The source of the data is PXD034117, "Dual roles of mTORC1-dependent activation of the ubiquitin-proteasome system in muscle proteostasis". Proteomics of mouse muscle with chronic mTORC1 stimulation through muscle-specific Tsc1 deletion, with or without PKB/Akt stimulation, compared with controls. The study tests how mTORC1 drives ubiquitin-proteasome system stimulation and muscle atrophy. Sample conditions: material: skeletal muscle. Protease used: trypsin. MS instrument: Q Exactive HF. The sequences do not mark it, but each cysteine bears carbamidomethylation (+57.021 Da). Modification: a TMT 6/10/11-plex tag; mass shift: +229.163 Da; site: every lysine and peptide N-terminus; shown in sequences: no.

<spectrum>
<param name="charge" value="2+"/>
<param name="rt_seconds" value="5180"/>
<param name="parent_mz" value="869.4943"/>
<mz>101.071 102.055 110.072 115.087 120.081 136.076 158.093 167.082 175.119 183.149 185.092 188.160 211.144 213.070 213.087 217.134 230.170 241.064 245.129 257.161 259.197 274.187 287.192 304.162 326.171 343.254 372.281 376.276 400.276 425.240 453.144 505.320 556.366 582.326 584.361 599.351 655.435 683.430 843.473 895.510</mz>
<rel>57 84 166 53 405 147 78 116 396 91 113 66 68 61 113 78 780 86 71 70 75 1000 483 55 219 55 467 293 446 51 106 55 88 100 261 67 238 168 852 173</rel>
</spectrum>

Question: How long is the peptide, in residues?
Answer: 14 residues in total.

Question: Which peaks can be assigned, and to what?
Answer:
- y1, 175.119
- y2, 274.187
- y5, 599.351
- y7, 843.473
- b1, 287.192
- b2, 400.276
- b4, 584.361
- b5, 683.430
- b7, 895.510
- y1-NH3, 158.093
- y2-NH3, 257.161
- y5-NH3, 582.326
- a1, 259.197
- a2, 372.281
- a4, 556.366
- a5, 655.435
- internal-PS-H2O, 167.082
- internal-LP-CO, 183.149
- internal-PS, 185.092
- internal-LP, 211.144
- internal-PD, 213.087
- internal-PF-CO, 217.134
- internal-PF, 245.129
- internal-PLD, 326.171
- internal-PLDV, 425.240
- imm(F), 120.081
- whole tag, 230.170

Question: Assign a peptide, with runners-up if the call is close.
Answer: GLPSVPDPFPLDVR 0.99

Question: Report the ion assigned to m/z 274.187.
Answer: You are looking at y2 at m/z 274.187, which corresponds to the last 2 residues (VR), charge 1+.

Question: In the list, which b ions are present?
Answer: b1, b2, b4, b5 and b7.

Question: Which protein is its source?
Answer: Leucine-rich repeat-containing protein 38 (Lrrc38, A2VDH3), residues 50 to 63.

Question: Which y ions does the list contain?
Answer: y1, y2, y5 and y7.